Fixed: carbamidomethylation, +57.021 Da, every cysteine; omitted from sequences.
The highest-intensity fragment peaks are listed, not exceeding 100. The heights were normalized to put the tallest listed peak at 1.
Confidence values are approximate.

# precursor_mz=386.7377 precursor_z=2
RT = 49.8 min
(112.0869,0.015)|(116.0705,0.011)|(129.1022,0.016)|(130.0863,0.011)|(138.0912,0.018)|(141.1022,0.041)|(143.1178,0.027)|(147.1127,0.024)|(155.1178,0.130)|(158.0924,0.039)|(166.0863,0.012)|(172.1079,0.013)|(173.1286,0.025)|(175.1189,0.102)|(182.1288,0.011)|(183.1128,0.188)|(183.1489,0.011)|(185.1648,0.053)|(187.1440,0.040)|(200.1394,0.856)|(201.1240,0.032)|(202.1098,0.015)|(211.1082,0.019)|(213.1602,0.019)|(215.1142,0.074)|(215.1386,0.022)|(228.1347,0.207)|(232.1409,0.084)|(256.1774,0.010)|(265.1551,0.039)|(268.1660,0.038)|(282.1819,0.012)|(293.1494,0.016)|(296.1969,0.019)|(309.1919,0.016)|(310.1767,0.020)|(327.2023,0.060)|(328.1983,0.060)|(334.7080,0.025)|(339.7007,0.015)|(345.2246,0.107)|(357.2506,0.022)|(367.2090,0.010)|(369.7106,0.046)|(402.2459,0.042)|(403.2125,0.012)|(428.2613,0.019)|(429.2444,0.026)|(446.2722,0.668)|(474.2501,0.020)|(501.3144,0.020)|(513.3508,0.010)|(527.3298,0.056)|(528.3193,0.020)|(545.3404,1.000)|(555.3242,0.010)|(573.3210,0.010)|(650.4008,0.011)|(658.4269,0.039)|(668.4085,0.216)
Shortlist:
  NLVTLGR (99%)
Chemical formula: C33H61N11O10
Monoisotopic mass: 771.4603 Da
Precursor mass error: +0.7 ppm
Share of listed intensity explained: 80%
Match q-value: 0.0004
Species: Dehalobacter restrictus
Matched peaks:
* 175.1189 = y1
* 232.1409 = y2
* 345.2246 = y3
* 446.2722 = y4
* 545.3404 = y5
* 658.4269 = y6
* 228.1347 = b2
* 327.2023 = b3
* 158.0924 = y1-NH3
* 215.1142 = y2-NH3
* 328.1983 = y3-NH3
* 428.2613 = y4-H2O
* 429.2444 = y4-NH3
* 527.3298 = y5-H2O
* 528.3193 = y5-NH3
* 211.1082 = b2-NH3
* 309.1919 = b3-H2O
* 310.1767 = b3-NH3
* 200.1394 = a2
* 173.1286 = internal-VT-CO
* 183.1128 = internal-VT-H2O
* 185.1648 = internal-LV-CO
* 187.1440 = internal-TL-CO
* 201.1240 = internal-VT
* 213.1602 = internal-LV
* 215.1386 = internal-TL
* 112.0869 = imm R-NH3

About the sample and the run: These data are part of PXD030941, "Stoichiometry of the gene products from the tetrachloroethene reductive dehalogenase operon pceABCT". Species: Dehalobacter restrictus. The protein sample was treated with trypsin for digestion. Instrument and fragmentation method: Orbitrap Exploris 480, HCD.